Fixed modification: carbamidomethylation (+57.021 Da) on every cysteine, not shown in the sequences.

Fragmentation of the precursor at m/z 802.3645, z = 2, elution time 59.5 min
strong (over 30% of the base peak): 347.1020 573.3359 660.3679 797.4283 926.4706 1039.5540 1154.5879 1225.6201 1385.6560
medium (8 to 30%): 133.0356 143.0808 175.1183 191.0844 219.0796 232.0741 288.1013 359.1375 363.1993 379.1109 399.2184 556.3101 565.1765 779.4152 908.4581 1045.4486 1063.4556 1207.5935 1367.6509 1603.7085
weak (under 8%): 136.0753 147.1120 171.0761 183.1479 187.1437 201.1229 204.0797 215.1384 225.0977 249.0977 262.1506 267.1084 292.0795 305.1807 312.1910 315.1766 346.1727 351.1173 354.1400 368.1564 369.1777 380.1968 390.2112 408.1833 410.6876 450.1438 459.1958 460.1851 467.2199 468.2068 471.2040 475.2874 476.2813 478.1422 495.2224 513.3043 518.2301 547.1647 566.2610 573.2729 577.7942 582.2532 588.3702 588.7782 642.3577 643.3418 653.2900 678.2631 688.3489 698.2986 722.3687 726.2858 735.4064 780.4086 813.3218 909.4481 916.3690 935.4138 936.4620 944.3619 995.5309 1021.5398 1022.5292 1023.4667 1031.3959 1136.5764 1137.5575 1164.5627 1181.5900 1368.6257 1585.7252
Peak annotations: y(1) +R at 175.12 | y(2) +S at 262.15 | y(3) +T at 363.20 | y(4) +L at 476.28 | y(5) +P at 573.34 | y(6) +S at 660.37 | y(7) +H at 797.43 | y(7)++ at 399.22 | y(8) +E at 926.47 | y(9) +L at 1039.55 | y(10) +D at 1154.59 | y(10)++ at 577.79 | y(11) +A at 1225.62 | y(12) +C at 1385.66 | b(2) +SM at 219.08 | b(3) +C at 379.11 | b(4) +A at 450.14 | b(5) +D at 565.18 | b(6) +L at 678.26 | b(8) +EH at 944.36 | b(9) +S at 1031.40 | y(3)-NH3 at 346.17 | y(5)-NH3 at 556.31 | y(6)-H2O at 642.36 | y(6)-NH3 at 643.34 | y(7)-H2O at 779.42 | y(7)-NH3 at 780.41 | y(7)-H2O++ at 390.21 | y(8)-H2O at 908.46 | y(8)-NH3 at 909.45 | y(9)-H2O at 1021.54 | y(9)-NH3 at 1022.53 | y(10)-H2O at 1136.58 | y(10)-NH3 at 1137.56 | y(12)-H2O at 1367.65 | y(12)-NH3 at 1368.63 | b(5)-H2O at 547.16 | a(2) at 191.08 | a(3) at 351.12 | a(8) at 916.37 | int(LT-CO) at 187.14 | int(CA-CO) at 204.08 | int(LT) at 215.14 | int(HS) at 225.10 | int(CA) at 232.07 | int(EH-H2O) at 249.10 | int(EH) at 267.11 | int(MC) at 292.08 | int(PLT) at 312.19 | int(CAD) at 347.10 | int(EHS) at 354.14 | int(CADL) at 460.19 | int(MCAD) at 478.14 | int(DLEH) at 495.22
ID: SMCADLEHSPLTSR
Estimated confidence: 99%
Mods: only the fixed ones | Chemical formula: C64H106N20O24S2 | Calculated monoisotopic mass: 1602.7130 Da | Intensity explained: 77% | Cleavages seen: 12 of 13 | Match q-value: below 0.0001 | Source protein: Cilia- and flagella-associated protein 58 central coiled coil domain-containing protein (g.34947, A0A1B6ES40) | Residues: 48-61 | Precursor neutral mass: 1602.714 Da

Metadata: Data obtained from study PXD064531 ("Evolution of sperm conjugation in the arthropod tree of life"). Spermatostyles microdissected from seminal vesicles, sperm removed, solubilised in Laemmli buffer, separated by SDS-PAGE into 4 slices, in-gel trypsin digestion; nanoLC C18 90 min gradient on Orbitrap Fusion Lumos, data-dependent top-20 CID MS/MS. Conditions of this sample: organism: Cuerna striata; material: spermatostyles (pooled from several males); extract: SDS-PAGE gel slice, in-gel tryptic digest; fraction: gel slice 2. Protein digestion was performed with trypsin. Measured on Orbitrap Fusion Lumos.